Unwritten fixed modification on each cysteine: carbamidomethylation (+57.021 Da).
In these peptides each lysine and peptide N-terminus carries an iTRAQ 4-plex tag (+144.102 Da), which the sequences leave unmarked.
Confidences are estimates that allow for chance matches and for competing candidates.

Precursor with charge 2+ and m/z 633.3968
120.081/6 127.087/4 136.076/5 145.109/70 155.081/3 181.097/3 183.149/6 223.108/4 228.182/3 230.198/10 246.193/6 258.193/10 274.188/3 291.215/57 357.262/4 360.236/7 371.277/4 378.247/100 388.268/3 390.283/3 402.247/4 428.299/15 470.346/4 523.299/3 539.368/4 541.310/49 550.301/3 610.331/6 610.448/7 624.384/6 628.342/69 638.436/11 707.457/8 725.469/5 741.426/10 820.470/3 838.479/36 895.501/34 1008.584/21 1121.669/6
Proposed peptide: ILGPLSYSK [probable, 90%]
Modifications: only the fixed ones; Molecular formula: C54[13C]6H100N12[15N]2O15; Calculated mass: 1264.7635 Da; Protein match: Lumican (LUM, P51884); Order taken from the database: none
Annotation:
291.215	y1
378.247	y2
541.310	y3
628.342	y4
741.426	y5
838.479	y6
895.501	y7
1008.584	y8
258.193	b1
371.277	b2
428.299	b3
638.436	b5
725.469	b6
274.188	y1-NH3
360.236	y2-H2O
523.299	y3-H2O
610.331	y4-H2O
820.470	y6-H2O
707.457	b6-H2O
230.198	a1
624.384	precursor-H2O++
127.087	internal GP-CO
155.081	internal GP
136.076	Imm-Y
145.109	whole tag

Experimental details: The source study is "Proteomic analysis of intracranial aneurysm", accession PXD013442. The sample under study is from Homo sapiens. Sample conditions: material: brain vessel tissue; groups in itraq mix: control and three intracranial aneurysm subgroups (pooled). The peptides result from digestion with trypsin. The fragmentation method was HCD, and the measurements were made on LTQ Orbitrap.